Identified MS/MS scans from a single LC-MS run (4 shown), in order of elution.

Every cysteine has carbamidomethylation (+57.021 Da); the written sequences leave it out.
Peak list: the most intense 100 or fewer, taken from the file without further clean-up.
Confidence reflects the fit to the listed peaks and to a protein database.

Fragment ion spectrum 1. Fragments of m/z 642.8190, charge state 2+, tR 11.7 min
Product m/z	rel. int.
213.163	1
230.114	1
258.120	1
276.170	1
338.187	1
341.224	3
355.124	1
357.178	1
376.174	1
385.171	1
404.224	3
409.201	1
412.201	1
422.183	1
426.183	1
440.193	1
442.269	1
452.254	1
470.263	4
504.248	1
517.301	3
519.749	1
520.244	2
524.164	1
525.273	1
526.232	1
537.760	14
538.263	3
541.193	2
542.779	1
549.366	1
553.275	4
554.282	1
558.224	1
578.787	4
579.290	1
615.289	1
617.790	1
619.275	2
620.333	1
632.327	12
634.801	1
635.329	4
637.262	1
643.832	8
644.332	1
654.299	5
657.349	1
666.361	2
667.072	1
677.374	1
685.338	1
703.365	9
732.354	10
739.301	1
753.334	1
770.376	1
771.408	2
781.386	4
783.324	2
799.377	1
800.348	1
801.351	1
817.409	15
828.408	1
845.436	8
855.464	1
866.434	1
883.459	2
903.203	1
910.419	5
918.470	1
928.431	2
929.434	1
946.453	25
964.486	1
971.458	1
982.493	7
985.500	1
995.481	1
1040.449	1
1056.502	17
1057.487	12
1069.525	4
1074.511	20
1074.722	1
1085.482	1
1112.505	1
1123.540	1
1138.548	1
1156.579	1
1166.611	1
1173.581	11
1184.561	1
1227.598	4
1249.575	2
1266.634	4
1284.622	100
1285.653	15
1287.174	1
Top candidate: GASSHLLDEAER [99%]
Assignments:
y4	504.25
y5	619.28
y6	732.35
y7	845.44
y8	982.49
y9	1069.53
y10	1156.58
y10^2	578.79
y11	1227.60
b5	440.19
b6	553.28
b7	666.36
b8	781.39
b9	910.42
y7-17	828.41
y8-18	964.49
y10-18	1138.55
b5-18	422.18
p	1284.62
b6 13C	554.28
y10^2 13C	579.29

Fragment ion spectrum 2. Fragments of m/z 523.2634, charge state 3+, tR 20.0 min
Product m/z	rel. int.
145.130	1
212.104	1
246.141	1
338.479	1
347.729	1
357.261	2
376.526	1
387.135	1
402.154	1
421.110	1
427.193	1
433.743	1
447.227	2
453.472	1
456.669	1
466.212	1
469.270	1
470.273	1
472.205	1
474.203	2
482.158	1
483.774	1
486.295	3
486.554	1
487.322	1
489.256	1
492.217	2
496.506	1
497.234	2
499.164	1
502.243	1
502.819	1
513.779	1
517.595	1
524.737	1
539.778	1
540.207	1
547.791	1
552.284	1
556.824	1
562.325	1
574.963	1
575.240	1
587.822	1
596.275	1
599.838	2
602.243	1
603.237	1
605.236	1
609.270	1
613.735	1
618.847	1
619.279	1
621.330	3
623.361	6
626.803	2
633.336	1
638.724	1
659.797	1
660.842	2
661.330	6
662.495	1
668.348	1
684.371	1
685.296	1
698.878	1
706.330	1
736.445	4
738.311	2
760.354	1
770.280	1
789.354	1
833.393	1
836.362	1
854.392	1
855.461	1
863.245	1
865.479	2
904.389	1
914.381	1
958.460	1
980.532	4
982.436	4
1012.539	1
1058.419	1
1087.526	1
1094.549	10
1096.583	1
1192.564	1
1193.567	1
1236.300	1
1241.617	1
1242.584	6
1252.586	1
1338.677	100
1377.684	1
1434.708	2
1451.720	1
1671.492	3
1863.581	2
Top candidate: TQPFNDEIHEPLK [99%]
Assignments:
y4	486.30
y5	623.36
y6	736.45
y7	865.48
y9	1094.55
y9^2	547.79
y10	1241.62
y11	1338.68
y4-17	469.27
y11-18^2	660.84
y11-17^2	661.33
b2-18	212.10
b6-18	685.30
p-17^3	517.60
int. NDEI	472.21
int. PFND	474.20

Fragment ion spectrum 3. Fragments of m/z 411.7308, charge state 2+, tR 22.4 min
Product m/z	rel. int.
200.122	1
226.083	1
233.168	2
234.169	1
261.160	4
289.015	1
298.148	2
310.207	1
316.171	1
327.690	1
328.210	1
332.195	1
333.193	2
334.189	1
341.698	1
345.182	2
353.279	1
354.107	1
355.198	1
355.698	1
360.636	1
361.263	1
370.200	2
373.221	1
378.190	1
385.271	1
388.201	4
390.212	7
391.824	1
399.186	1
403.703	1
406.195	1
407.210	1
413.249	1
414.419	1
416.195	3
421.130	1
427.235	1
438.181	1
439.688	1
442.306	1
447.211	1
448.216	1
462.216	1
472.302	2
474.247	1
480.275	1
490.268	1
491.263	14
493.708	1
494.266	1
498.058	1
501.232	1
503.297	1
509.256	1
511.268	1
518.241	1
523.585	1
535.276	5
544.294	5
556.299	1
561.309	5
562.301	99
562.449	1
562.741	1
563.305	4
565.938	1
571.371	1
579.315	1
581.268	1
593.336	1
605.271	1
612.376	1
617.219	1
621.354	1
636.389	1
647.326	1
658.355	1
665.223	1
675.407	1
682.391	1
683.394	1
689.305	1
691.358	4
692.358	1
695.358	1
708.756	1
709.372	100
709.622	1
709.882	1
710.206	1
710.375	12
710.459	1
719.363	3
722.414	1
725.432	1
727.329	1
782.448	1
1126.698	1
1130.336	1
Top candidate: LFATGWK [99%]
Assignments:
y2	333.19
y3	390.21
y4	491.26
y5	562.30
y6	709.37
b2	261.16
b3	332.20
b5	490.27
y2-17	316.17
y5-18	544.29
y6-18	691.36
a2	233.17
int. ATGW	416.20
a2 13C	234.17
y5 13C	563.31
y6-18 13C	692.36

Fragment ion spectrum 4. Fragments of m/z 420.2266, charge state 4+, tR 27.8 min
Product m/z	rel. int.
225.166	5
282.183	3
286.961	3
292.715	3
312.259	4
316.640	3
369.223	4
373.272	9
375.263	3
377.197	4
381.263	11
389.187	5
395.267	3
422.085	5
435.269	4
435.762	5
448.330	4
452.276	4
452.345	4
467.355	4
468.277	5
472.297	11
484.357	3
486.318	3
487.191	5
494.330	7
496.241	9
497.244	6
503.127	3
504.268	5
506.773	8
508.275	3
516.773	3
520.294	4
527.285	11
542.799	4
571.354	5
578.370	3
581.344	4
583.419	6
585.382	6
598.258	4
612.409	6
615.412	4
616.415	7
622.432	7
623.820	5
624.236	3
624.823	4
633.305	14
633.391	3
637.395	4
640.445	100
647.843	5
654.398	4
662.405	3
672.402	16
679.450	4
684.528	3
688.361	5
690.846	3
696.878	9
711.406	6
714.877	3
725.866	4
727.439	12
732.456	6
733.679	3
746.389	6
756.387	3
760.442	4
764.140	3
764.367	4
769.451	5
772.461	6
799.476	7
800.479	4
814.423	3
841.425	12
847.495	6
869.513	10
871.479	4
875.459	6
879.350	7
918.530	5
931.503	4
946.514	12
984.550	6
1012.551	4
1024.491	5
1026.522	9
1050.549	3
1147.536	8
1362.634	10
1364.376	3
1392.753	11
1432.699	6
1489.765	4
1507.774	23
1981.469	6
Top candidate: VADVIRPFFHAYDK [90%]
Assignments:
y4	496.24
y5	633.31
y8	1024.49
y11	1392.75
y11^2	696.88
y12	1507.77
b6	654.40
y11-17^2	688.36
y12-18	1489.77
y4 13C	497.24

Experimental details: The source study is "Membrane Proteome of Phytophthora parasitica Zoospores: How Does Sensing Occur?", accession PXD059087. Biological source: Phytophthora nicotianae. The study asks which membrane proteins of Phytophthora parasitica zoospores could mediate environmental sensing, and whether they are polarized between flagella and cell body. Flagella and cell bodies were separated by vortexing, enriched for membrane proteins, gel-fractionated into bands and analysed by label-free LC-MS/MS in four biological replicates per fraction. The sample: material: zoospore flagella membrane fraction; time: zoospore stage; medium: V8 liquid medium, then 2% water agar for 7 days, zoospores released in water; extract: membrane-enriched (Mem-PER), SDS-PAGE gel band in-gel tryptic digest. Peptides were produced with trypsin as the protease. Instrument: timsTOF Pro.